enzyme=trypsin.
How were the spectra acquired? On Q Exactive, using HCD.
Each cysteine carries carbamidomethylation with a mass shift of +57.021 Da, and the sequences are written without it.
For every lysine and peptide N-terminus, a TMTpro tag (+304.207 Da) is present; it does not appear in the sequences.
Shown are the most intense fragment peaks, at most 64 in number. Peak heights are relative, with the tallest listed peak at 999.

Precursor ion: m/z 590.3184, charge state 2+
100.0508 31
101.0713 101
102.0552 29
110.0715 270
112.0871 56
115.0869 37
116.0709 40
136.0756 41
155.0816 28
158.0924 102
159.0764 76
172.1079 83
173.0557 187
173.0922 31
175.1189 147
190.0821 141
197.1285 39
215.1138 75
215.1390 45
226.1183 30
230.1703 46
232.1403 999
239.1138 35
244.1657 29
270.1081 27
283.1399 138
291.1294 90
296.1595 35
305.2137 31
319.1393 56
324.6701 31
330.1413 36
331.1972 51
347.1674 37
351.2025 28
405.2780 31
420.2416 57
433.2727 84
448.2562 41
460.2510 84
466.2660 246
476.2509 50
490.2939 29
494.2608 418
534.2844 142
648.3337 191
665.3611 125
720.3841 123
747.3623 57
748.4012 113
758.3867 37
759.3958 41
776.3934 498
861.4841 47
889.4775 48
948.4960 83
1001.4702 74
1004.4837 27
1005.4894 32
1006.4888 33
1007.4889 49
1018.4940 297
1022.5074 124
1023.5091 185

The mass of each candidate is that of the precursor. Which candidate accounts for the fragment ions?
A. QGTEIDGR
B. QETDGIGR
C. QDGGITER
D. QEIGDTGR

(A)

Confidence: 0.99
Assigned peaks:
mz,ion
175.12,y1
232.14,y2
347.17,y3
460.25,y4
747.36,y7
433.27,b1
490.29,b2
720.38,b4
948.50,b6
158.09,y1-NH3
215.11,y2-NH3
330.14,y3-NH3
405.28,a1
101.07,imm Q
102.06,imm E
112.09,imm R-NH3
305.21,intact tag